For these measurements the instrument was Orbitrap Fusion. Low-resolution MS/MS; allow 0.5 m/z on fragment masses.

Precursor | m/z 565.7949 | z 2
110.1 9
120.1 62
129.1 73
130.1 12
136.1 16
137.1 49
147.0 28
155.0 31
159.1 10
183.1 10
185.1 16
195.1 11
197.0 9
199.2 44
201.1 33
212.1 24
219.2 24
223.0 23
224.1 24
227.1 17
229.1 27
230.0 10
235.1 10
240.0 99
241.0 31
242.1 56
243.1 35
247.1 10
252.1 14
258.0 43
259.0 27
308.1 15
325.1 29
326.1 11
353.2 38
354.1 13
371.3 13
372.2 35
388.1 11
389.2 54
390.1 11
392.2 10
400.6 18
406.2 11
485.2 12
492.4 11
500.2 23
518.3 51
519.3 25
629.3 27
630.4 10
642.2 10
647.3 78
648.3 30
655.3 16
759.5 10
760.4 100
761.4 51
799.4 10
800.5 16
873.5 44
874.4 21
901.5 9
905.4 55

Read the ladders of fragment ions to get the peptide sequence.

The 2+ precursor at m/z 565.7949 corresponds to a neutral mass of 1129.575 Da.

The y ions, taken from the C-terminus, build up from water plus a proton (19.018):
y? 155.0: +136.0 = a gap that this step does not resolve
y? 242.1: +87.1 = S
y? 389.2: +147.1 = F
y? 518.3: +129.1 = E
y? 647.3: +129.0 = E
y? 760.4: +113.1 = L/I
y? 873.5: +113.1 = L/I
Beyond the last y ion, up to the whole peptide (MH+): 257.1 = a gap that may be A + W, or C(+57.02) + P, or E + K/Q, or R + T (this step gives no order)

Sequence with mass gaps: <gap 257.1>LLEEFS<gap 136.0>. Each L may be isoleucine.

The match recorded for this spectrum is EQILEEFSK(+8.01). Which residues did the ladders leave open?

The gap of 257.1 is EQ, calculated 257.101.
The gap of 136.0 is K(+8.01), calculated 136.109.
Whole peptide: calculated 1129.575 Da, measured 1129.575.

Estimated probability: 99%
Assignments:
mz,ion
760.4,y(6)
240.0,b(2)-H2O
647.3,y(5)
120.1,imm F
242.1,y(2)
389.2,y(3)
518.3,y(4)
761.4,y(6)+i
137.1,y(1)-H2O
873.5,y(7)
258.0,b(2)
353.2,b(3)-H2O
155.0,y(1)
648.3,y(5)+i
629.3,y(5)-H2O
224.1,y(2)-H2O
500.2,y(4)-H2O
874.4,y(7)+i
371.3,b(3) or y(3)-H2O
390.1,y(3)+i
630.4,y(5)-H2O+i